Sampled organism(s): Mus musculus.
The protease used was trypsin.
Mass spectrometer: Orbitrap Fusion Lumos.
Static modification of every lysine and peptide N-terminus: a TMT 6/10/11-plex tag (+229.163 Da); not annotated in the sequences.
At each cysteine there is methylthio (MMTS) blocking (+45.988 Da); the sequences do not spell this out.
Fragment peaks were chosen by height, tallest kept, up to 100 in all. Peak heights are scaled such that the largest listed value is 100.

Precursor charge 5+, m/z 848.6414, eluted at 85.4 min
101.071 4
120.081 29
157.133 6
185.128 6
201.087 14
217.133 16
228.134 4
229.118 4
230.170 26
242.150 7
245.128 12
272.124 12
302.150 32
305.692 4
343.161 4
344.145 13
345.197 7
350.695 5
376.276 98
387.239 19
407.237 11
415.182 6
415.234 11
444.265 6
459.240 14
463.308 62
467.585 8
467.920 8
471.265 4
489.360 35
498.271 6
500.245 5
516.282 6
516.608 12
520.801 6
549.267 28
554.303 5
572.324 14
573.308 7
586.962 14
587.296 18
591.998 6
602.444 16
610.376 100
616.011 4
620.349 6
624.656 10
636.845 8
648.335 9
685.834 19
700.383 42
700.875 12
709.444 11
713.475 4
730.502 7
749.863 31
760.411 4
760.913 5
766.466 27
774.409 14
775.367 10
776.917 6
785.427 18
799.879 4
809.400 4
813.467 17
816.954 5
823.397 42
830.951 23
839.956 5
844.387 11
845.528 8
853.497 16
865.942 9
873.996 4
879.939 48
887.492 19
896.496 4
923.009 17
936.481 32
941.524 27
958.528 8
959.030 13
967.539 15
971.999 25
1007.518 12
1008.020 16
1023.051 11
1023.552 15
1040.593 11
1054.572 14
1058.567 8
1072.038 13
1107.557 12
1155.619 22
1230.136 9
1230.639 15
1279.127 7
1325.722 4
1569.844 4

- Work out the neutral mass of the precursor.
  The calculation (m/z − 1.00728) × 5 returns 4238.171 Da.

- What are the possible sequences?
    DVESDS[+79.9663]AKQFLLAAEAIDDIPFGITSNSGVFSK: fairly high, 85%
  DVES[+79.9663]DSAKQFLLAAEAIDDIPFGITSNSGVFSK: very low, 10%

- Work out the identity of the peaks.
  610.38 → y3
376.28 → y1
463.31 → y2
879.94 → b11 2+
823.40 → b10 2+
302.15 → int(PFG)
936.48 → b12 2+
749.86 → b9 2+
120.08 → imm(F)
766.47 → y5
230.17 → whole tag
972.00 → b13 2+
830.95 → b11-H3PO4 2+
1155.62 → y9
685.83 → b8 2+
887.49 → b12-H3PO4 2+
785.43 → y13 2+
923.01 → b13-H3PO4 2+
217.13 → int(PF-CO)
1008.02 → b14 2+ iso1
853.50 → y6
1023.55 → b15-H3PO4 2+ iso1
1230.64 → b19-H3PO4 2+ iso1
967.54 → y7
1054.57 → y8
774.41 → b10-H3PO4 2+
201.09 → int(AE)
959.03 → b14-H3PO4 2+ iso1
344.15 → int(IDD)
1072.04 → b15 2+
245.13 → int(PF)
1107.56 → b16 2+
700.88 → b9-H3PO4 2+
272.12 → int(AAE)
1007.52 → b14 2+
709.44 → y4
415.23 → int(IPFG)
844.39 → b6-H3PO4
1023.05 → b15-H3PO4 2+
775.37 → b5
1230.14 → b19-H3PO4 2+
958.53 → b14-H3PO4 2+
1058.57 → b16-H3PO4 2+
636.85 → b8-H3PO4 2+
345.20 → b1
573.31 → b3
1279.13 → b19 2+
157.13 → int(LA-CO)
415.18 → int(AIDD)
776.92 → y13-NH3 2+
185.13 → int(LA)
516.28 → int(PFGIT)
444.27 → b2
343.16 → int(AAEA)
101.07 → imm(Q)
1325.72 → y11
305.69 → y3 2+
229.12 → int(VE)
1569.84 → y13

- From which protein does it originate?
  Protein disulfide-isomerase (P4hb, P09103), residues 165 to 197.